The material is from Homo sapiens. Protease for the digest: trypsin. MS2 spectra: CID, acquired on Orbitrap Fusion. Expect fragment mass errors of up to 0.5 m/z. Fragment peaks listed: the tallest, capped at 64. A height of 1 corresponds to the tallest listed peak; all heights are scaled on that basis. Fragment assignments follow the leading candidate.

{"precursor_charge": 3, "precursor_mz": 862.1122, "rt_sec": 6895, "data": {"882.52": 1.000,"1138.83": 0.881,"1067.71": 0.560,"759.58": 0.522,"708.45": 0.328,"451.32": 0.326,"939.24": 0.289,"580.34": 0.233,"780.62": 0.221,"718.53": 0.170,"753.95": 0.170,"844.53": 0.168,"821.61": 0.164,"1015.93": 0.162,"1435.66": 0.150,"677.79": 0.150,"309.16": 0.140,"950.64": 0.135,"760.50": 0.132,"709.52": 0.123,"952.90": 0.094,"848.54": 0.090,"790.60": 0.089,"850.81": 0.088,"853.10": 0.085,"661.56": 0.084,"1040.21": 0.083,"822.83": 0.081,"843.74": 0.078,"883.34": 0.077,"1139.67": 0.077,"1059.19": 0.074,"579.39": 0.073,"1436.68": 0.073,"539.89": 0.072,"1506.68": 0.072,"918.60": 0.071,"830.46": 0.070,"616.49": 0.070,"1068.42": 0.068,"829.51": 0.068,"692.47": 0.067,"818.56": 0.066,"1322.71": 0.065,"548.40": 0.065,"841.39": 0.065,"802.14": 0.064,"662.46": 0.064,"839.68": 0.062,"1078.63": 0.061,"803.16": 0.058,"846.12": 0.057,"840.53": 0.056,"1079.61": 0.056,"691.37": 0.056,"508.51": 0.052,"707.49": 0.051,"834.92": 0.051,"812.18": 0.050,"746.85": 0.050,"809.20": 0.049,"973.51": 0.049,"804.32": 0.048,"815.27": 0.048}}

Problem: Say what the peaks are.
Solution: {"451.32": "y1 +K[TMTpro]", "580.34": "y2 +E", "708.45": "y3 +Q", "821.61": "y4 +I", "950.64": "y5 +E", "1078.63": "y6 +Q", "539.89": "y6²⁺", "918.60": "b5", "1322.71": "b8 +DC[Carbamidomethyl]E", "1435.66": "b9 +I", "718.53": "b9²⁺", "1506.68": "b10 +A", "753.95": "b10²⁺", "882.52": "b12²⁺ +QE", "939.24": "b13²⁺ +I", "1067.71": "b15²⁺ +QE", "691.37": "y3-NH3", "952.90": "y13-H2O²⁺", "709.52": "y3 isotope", "1436.68": "b9 isotope"}

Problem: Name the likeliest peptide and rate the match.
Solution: {"[TMTpro]-DLEQQDC[Carbamidomethyl]EIAQEIQEK[TMTpro]": "99%"}